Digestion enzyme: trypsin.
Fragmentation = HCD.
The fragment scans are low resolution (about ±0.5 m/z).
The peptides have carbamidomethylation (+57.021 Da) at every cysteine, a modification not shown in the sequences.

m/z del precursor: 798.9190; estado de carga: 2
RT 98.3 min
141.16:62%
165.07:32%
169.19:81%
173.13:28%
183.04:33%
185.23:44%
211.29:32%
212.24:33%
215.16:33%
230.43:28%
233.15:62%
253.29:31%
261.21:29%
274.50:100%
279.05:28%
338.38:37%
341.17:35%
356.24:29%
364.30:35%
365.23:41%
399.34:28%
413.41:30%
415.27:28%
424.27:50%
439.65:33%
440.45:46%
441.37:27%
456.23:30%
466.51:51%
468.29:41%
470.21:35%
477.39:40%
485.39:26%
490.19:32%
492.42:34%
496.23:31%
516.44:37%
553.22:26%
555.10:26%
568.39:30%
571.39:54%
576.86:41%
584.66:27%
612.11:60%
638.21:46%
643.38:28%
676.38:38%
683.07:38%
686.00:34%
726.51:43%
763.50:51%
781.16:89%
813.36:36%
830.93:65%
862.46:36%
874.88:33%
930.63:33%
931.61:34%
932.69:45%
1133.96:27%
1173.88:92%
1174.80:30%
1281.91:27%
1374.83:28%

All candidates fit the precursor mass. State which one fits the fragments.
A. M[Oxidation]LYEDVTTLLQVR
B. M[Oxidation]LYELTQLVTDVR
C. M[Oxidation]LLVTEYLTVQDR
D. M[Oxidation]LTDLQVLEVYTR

Choose B, M[Oxidation]LYELTQLVTDVR. Matched b and y ions per candidate: 8 for A, 10 for B, 2 for C and 5 for D.

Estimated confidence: very strong
Identified fragments:
y2 274.50
y7 830.93
y8 931.61
y8^2 466.51
y10 1173.88
b2 261.21
b3 424.27
b4 553.22
a2 233.15
y10 M+1 1174.80